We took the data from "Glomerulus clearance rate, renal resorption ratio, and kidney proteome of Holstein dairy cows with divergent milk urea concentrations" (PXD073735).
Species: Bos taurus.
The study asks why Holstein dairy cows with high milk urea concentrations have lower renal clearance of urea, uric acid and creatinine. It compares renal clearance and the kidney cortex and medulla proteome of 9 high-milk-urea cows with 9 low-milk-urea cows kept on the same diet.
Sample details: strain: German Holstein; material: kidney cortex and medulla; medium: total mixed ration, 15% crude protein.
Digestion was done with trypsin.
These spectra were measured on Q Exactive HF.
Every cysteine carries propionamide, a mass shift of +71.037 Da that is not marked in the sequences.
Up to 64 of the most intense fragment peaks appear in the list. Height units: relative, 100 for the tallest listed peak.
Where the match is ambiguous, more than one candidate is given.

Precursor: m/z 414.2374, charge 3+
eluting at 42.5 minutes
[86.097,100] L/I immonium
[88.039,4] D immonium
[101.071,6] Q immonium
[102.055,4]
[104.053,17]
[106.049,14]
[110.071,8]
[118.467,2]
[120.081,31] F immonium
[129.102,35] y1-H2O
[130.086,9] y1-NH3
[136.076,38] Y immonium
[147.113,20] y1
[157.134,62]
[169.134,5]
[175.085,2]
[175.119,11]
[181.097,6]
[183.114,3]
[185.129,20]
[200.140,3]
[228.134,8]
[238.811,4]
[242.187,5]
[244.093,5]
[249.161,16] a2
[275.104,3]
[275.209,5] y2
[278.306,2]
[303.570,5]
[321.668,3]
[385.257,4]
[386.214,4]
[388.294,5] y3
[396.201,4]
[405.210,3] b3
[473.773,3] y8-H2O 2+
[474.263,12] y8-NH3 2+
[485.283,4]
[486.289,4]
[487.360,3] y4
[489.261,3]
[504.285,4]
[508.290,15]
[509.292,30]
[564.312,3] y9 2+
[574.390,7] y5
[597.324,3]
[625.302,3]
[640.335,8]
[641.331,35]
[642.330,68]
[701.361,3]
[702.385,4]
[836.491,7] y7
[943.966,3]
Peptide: LYQDFSVLKK, very strong, 99%
Calculated mass: 1239.6863 Da
Intensity explained: 44%
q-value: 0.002
Order taken from the database: Y2-Q3, D4-F5